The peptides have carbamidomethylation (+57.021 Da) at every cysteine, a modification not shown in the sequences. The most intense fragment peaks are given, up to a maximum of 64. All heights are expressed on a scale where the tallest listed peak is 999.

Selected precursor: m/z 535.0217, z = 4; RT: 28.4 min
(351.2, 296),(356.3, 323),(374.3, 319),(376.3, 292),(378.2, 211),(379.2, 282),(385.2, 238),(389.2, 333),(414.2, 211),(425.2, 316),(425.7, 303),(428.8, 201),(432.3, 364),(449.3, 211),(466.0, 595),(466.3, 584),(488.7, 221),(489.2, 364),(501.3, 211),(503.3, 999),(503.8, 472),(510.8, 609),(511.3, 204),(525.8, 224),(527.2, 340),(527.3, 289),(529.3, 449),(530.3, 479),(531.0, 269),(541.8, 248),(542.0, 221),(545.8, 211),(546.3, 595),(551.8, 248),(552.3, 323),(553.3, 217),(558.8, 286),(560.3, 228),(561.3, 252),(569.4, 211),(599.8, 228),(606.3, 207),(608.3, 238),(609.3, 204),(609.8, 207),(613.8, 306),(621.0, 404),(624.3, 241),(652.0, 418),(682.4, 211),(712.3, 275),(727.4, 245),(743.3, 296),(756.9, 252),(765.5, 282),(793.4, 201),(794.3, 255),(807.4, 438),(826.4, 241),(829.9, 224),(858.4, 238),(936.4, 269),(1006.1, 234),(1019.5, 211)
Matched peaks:
608.3: y5
794.3: y6
1019.5: y8
624.3: y10^2
414.2: b3
529.3: b4
503.3: b8^2
765.5: b12^2
829.9: b13^2
858.4: b14^2
511.3: b4-H2O
Best match: REKDVFDDIPKWEGKQF
Estimated probability: 99%
Mods: none
Calculated monoisotopic mass: 2136.0640 Da
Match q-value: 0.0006
Protein: Microtubule-associated protein 2 (MAP2, P11137)
Position in protein: 293-309
Species: Homo sapiens
Observed mass: 2136.058 Da
Specificity: one end was not made by the enzyme
Residues whose order the peaks leave open: R1-K3, V5-D7, P10-K11, K15-F17

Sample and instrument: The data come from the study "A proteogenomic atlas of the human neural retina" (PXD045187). Species of origin: Homo sapiens. Conditions of this sample: material: neural retina; clinical group: healthy (no visual impairment). Protease: chymotrypsin. Instrument used: timsTOF Pro 2. Low-resolution MS/MS; allow 0.5 m/z on fragment masses.